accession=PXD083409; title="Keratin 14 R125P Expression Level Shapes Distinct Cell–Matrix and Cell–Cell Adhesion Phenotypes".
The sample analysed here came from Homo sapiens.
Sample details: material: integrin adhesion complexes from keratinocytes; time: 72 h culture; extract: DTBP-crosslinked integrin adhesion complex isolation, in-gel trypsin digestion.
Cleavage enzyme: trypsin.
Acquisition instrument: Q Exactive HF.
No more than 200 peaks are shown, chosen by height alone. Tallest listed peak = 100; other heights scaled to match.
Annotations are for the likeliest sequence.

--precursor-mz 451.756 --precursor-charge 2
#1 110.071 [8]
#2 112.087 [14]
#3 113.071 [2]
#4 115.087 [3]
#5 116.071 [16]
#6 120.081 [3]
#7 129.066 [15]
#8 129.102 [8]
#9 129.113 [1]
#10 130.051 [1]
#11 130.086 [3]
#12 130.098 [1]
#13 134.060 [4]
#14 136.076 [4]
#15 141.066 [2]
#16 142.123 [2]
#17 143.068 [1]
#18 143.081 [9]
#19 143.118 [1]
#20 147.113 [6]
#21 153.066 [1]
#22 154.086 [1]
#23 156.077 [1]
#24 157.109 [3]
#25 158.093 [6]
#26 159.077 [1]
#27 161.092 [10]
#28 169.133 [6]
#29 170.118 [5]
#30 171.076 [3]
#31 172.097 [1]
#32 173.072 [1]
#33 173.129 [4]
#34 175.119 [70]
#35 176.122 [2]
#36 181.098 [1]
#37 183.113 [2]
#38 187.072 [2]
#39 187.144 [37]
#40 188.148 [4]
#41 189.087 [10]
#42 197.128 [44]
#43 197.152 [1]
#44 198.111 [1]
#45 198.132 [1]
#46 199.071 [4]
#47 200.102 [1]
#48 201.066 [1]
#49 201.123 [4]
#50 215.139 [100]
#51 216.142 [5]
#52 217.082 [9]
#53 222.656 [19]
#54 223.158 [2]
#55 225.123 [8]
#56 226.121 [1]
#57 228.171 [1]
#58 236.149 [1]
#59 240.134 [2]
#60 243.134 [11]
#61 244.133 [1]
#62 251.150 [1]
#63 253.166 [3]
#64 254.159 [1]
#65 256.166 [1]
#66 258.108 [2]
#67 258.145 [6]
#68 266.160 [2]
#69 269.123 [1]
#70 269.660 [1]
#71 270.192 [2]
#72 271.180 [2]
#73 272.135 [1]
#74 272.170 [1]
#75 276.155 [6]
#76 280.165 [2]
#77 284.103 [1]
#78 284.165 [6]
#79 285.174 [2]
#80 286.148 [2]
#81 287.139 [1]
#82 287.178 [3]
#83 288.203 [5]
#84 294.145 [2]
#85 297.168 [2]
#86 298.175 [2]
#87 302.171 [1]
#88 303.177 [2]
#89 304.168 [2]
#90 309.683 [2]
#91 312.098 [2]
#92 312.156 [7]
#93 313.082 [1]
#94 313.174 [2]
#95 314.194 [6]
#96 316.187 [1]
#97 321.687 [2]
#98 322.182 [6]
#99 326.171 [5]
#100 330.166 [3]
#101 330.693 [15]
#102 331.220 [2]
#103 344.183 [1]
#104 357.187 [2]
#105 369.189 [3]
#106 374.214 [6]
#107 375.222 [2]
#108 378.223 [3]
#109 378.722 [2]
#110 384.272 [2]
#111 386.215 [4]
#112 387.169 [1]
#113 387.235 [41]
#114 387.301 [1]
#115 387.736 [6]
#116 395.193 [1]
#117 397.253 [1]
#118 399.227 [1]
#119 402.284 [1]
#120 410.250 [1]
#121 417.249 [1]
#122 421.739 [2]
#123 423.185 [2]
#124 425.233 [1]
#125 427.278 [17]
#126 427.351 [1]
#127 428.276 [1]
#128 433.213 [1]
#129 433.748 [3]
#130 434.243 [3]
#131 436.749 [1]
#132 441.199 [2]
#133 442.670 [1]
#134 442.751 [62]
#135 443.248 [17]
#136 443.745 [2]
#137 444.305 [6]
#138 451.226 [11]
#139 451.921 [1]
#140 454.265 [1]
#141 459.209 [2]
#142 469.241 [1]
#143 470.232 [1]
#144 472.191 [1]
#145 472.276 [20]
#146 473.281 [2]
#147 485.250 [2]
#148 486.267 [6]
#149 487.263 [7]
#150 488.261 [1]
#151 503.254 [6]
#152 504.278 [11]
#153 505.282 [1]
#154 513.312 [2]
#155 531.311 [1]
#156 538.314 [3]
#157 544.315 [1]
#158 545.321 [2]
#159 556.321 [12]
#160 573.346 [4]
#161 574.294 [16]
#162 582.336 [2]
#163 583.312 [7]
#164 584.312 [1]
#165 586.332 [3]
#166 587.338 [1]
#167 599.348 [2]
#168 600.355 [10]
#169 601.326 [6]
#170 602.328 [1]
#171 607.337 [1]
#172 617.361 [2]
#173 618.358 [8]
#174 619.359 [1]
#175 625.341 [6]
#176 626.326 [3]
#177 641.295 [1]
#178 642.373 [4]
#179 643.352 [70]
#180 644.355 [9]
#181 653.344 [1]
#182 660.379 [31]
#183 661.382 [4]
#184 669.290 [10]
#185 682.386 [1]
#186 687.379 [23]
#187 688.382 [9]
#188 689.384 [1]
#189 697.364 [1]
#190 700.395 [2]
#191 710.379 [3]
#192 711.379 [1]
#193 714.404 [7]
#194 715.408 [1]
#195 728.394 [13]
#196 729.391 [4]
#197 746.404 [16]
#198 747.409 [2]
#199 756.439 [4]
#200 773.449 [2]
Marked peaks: -
Peptide call: not identified
Neutral mass: 901.497 Da